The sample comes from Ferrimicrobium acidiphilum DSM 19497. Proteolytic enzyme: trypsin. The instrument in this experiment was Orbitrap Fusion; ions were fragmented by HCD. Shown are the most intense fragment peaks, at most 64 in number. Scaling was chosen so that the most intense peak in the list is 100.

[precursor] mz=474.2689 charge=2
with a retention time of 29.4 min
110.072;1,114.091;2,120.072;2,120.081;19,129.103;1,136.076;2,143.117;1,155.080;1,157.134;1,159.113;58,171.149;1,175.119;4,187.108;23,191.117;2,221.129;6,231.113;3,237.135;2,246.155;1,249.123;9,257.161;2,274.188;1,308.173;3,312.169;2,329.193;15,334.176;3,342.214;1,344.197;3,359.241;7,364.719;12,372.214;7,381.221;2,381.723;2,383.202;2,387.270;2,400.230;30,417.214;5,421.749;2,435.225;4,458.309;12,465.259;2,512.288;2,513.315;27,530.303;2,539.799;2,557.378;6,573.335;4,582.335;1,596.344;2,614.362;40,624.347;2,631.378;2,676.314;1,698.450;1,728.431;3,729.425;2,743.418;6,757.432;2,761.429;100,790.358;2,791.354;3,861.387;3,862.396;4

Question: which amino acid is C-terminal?
R (arginine).

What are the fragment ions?
| m/z | ion |
|---|---|
| 175.12 | y1 +R |
| 329.19 | y3 +GP |
| 400.23 | y4 +A |
| 513.32 | y5 +L |
| 257.16 | y5^2+ |
| 614.36 | y6 +T |
| 761.43 | y7 +F |
| 381.22 | y7^2+ |
| 187.11 | b2 +SV |
| 334.18 | b3 +F |
| 435.23 | b4 +T |
| 312.17 | y3-17 |
| 383.20 | y4-17 |
| 743.42 | y7-18 |
| 372.21 | y7-18^2+ |
| 421.75 | y8-18^2+ |
| 417.21 | b4-18 |
| 159.11 | a2 |
| 465.26 | p-18^2+ |
| 155.08 | internal-GP |
| 221.13 | internal-FT-28 |
| 231.11 | internal-FT-18 |
| 249.12 | internal-FT |
| 120.08 | imm. F |

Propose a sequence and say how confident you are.
1. SVFTLAGPR	firm
Looks chimeric with: VHAFYGNAVVLAR [z=3] - b2 237.14, y2 246.16, b3 308.17, y3 359.24, y4 458.31, y5 557.38